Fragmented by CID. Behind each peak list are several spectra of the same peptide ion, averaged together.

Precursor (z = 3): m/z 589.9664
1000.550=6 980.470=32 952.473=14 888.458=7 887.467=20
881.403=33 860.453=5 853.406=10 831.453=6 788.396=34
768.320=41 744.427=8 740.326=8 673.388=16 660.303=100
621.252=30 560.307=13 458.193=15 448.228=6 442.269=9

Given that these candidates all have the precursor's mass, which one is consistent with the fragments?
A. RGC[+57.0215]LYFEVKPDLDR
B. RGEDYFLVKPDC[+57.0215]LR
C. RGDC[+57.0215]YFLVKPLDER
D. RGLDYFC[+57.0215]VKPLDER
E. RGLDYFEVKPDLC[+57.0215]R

Select B (RGEDYFLVKPDC[+57.0215]LR). Matched fragment ions of the b and y series: 0 for A, 10 for B, 0 for C, 0 for D and 6 for E.

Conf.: high
Assignments: y(5) 660.303; b(6) 768.320; y(6) 788.396; b(7) 881.403; b(8) 980.470; b(5) 621.252; y(7) 887.467; b(4) 458.193; a(8) 952.473; a(7) 853.406; a(6) 740.326; y(7) isotope 888.458; y(8) 1000.550; y(3) 448.228